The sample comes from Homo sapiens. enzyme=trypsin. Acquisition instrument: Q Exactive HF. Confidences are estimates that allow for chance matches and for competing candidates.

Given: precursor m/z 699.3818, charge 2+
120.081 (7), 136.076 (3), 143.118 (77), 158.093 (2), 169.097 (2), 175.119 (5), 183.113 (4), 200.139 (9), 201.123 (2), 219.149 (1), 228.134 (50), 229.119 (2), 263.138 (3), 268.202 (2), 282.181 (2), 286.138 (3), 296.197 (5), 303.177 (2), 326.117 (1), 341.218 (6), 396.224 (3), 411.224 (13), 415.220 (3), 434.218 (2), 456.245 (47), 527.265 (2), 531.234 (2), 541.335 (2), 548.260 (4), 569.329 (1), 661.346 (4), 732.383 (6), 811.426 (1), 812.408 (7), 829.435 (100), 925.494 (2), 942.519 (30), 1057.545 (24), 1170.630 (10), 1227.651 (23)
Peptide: [+57.0215]-IGLDLPALNMQR 90%
Mods: carbamidomethylation on the N-terminus | Bond coverage: 11 of 11 | Protein: Myeloperoxidase (MPO, P05164) | Residues: 579-590 | Organism: Homo sapiens | Measured neutral mass: 1396.749 Da | Order taken from the database: none
Annotation: 829.435 = y7, 143.118 = a1, 228.134 = b2, 456.245 = b4, 942.519 = y8, 1057.545 = y9, 1227.651 = y11, 1170.630 = y10, 200.139 = a2, 812.408 = y7-NH3, 341.218 = b3, 732.383 = y6, 175.119 = y1, 548.260 = y4, 661.346 = y5, 286.138 = GLD internal, 396.224 = PALN internal, 415.220 = y7++, 303.177 = y2, 169.097 = PA internal, 925.494 = y8-NH3, 531.234 = y4-NH3, 434.218 = y3, 229.119 = LD internal, 541.335 = a5, 527.265 = PALNM internal, 282.181 = LPA internal, 158.093 = y1-NH3, 201.123 = LD-CO internal, 569.329 = b5